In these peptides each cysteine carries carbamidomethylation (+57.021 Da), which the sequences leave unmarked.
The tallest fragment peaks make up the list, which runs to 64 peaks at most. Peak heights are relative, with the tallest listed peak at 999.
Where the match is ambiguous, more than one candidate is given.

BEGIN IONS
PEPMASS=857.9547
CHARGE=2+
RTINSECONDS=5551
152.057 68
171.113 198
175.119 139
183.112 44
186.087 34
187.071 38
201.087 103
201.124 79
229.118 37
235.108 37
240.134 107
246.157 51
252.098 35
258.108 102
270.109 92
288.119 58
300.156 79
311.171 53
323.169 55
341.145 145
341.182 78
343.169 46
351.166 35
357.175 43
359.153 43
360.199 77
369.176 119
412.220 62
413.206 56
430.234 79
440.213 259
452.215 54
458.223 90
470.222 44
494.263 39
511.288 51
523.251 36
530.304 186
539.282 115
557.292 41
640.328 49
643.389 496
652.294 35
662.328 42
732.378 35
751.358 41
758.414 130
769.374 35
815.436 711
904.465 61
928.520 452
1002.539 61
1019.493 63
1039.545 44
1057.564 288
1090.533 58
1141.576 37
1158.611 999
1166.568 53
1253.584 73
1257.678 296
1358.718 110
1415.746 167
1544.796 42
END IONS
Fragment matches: y11 = 1158.61; y8 = 815.44; y6 = 643.39; y9 = 928.52; y12 = 1257.68; y10 = 1057.56; b5-H2O = 440.21; b2 = 171.11; y5 = 530.30; y14 = 1415.75; y1 = 175.12; y7 = 758.41; b6-H2O = 539.28; y13 = 1358.72; internal-AE = 201.09; internal-AEG = 258.11; internal-EGT-H2O = 270.11; b5 = 458.22; b3 = 300.16; internal-TV = 201.12; y3 = 360.20; internal-EGT = 288.12; y2 = 246.16; b7-H2O = 640.33; y3-NH3 = 343.17; y10-H2O = 1039.55; internal-TV-H2O = 183.11; internal-AEGT = 359.15; b4 = 357.18; y15 = 1544.80; b6 = 557.29; internal-EG = 187.07; internal-DL = 229.12; y11-NH3 = 1141.58; b8-H2O = 769.37; internal-NA = 186.09
Assignment: VAEGTVTEIGDLGLNAR
Probability: 0.99
Alternative assignments: none
Chemical formula: C72H123N21O27 | Calculated monoisotopic mass: 1713.8897 Da | Error: +3.0 ppm | Intensity explained: 78% | From protein: Glycine betaine/proline ABC transporter, periplasmic substrate-binding protein (SPO1131, Q5LUC3) | Protein positions: 115-131 | Species: Ruegeria pomeroyi | Measured neutral mass: 1713.895 Da | Residues the ladder does not order: V1-A2, G13-L14

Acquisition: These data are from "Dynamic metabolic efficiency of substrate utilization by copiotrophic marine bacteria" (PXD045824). The study covers Alteromonas macleodii and Ruegeria pomeroyi DSS-3. Sample conditions: strain: DSS-3; material: cells; medium: glucose + acetate. The proteins were cleaved with trypsin. Measured on Orbitrap Fusion.